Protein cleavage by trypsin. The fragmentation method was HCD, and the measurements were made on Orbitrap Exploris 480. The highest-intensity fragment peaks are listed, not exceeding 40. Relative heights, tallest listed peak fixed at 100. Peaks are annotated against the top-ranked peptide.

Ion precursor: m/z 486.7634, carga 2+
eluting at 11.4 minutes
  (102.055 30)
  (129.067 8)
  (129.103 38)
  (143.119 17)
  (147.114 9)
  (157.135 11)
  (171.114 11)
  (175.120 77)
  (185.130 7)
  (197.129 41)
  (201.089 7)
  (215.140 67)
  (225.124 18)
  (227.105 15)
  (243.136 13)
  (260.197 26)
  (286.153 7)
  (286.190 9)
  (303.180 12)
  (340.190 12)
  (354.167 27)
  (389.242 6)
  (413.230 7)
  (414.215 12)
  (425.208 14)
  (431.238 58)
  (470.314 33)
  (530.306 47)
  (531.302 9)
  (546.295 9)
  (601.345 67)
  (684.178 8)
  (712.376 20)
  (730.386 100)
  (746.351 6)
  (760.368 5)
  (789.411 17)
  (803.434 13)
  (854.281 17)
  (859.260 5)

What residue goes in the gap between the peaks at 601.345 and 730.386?
Gap 129.041: glutamate (E), residue mass 129.043.

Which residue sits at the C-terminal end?
R, that is, arginine.

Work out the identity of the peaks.
a1 (102.055), internal AV-CO (143.119), internal AV (171.114), y1 (175.120), internal EA (201.089), a2 (215.140), b2-H2O (225.124), b2 (243.136), y2-NH3 (286.153), y2 (303.180), b3-H2O (354.167), y7-H2O++ (413.230), y3-NH3 (414.215), b4-H2O (425.208), y3 (431.238), y4 (530.306), y5 (601.345), y6-H2O (712.376), y6 (730.386)

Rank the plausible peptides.
EIEAVQQR (confidence 0.99)